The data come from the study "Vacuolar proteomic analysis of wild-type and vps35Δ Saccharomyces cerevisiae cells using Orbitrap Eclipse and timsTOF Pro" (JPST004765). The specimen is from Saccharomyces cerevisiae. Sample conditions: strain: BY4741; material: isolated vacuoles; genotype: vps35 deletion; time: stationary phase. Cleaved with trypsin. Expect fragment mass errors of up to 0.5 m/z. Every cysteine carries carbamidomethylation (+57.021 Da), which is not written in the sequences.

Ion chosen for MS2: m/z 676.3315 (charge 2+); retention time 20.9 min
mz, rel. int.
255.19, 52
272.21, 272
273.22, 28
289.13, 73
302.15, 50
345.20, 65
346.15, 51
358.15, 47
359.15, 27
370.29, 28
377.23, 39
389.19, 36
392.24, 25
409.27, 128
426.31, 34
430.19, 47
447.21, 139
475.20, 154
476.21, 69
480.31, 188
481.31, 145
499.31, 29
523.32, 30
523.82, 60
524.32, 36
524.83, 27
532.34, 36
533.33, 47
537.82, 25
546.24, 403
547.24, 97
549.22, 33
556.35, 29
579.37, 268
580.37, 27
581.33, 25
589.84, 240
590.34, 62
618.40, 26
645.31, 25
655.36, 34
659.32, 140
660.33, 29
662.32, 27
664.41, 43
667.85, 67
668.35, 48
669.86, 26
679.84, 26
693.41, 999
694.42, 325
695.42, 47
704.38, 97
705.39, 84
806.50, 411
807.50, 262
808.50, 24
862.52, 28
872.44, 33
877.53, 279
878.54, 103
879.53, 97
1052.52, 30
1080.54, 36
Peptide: [+42.0106]-MDWAINVAHPR
Posterior probability: 99%
Alternatives: none
Mods: acetylation on the N-terminus | Molecular formula: C60H90N18O16S | Intensity explained: 69% | Bond coverage: 8 of 10 | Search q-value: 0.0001 | Protein: Protein ECM27 (ECM27, P47144) | Protein's organism: Saccharomyces cerevisiae | Observed mass: 1350.648 Da
Annotation: 693.41 [y6+], 806.50 [y7+], 546.24 [b4+], 694.42 [y6+ iso1], 877.53 [y8+], 272.21 [y2+], 579.37 [y5+], 807.50 [y7+ iso1], 480.31 [y4+], 475.20 [b3+], 659.32 [b5+], 447.21 [a3+], 409.27 [y3+], 878.54 [y8+ iso1], 547.24 [b4+ iso1], 289.13 [b2+], 255.19 [y2-NH3+], 1080.54 [b9+], 872.44 [b7+], 1052.52 [a9+], 660.33 [b5+ iso1], 580.37 [y5+ iso1], 392.24 [y3-NH3+]